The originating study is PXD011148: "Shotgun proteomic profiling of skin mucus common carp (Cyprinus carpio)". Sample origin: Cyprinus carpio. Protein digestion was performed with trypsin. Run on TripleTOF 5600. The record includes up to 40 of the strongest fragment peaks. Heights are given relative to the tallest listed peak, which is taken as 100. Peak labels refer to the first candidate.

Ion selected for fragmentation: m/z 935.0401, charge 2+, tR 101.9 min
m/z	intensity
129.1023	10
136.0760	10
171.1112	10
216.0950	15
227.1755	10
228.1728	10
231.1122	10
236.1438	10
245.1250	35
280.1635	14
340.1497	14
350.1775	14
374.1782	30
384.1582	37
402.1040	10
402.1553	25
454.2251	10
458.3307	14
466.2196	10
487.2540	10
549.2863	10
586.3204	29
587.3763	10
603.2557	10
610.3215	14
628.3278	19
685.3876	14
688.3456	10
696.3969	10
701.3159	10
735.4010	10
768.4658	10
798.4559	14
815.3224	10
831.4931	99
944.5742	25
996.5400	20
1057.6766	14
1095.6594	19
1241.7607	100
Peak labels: 1241.7607 = y11, 831.4931 = y7, 586.3204 = internal-PFEVL, 944.5742 = y8, 628.3278 = b6, 458.3307 = y4, 610.3215 = b6-H2O, 685.3876 = internal-PFEVLV, 1057.6766 = y9, 227.1755 = b2, 487.2540 = internal-IPFE, 129.1023 = y1-H2O, 587.3763 = y5
Candidate peptides:
  LLNTADPSLIPFEVLVK, 90%
Error: -0.1 ppm | Share of listed intensity explained: 48% | Bond coverage: 7 of 16 | Precursor neutral mass: 1868.066 Da | Stretches of unproven order: N3-D6, P7-S8, P11-F12, V14-K17